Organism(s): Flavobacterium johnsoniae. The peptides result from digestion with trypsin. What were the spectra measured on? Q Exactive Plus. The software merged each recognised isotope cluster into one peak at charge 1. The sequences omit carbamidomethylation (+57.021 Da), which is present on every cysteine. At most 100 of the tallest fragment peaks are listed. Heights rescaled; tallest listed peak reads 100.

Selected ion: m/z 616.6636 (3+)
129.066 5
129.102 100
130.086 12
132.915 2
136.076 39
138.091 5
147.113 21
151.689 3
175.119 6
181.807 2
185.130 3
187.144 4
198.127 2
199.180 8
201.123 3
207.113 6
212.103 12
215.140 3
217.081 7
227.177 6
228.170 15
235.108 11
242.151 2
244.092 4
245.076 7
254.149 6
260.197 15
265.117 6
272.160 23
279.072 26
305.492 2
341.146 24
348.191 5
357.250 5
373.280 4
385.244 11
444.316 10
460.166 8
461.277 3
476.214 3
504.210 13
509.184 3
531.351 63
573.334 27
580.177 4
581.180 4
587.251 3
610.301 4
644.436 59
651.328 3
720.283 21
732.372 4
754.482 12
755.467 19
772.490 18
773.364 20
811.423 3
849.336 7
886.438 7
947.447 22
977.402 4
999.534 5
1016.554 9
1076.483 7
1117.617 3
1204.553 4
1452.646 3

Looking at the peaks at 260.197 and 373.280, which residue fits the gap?
Spacing 113.083 -> leucine or isoleucine (L/I), residue mass 113.084.

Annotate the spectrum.
y1 +K 147.113, y2 +I 260.197, y3 +L 373.280, y3^2 187.144, y4 +A 444.316, y5 +S 531.351, y6 +L 644.436, y7 +Q 772.490, y9 +DE 1016.554, y10 +T 1117.617, b2 +VK 228.170, b8 947.447, b9 +E 1076.483, b10 +Q 1204.553, y1-H2O 129.102, y1-NH3 130.086, y7-H2O 754.482, y7-NH3 755.467, y9-NH3 999.534, internal AL 185.130, internal LI-CO 199.180, internal LS 201.123, internal PN 212.103, internal TD 217.081, internal LI 227.177, internal QL 242.151, internal NE 244.092, internal DE 245.076, internal LSA-H2O 254.149, internal YT 265.117, internal LSA 272.160, internal PNE 341.146, internal LSAL 385.244, internal PNEY 504.210, internal EYTD 509.184, internal PNEYTD 720.283, imm. Y 136.076

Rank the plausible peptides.
VKPNEYTDEQLSALIK (99%)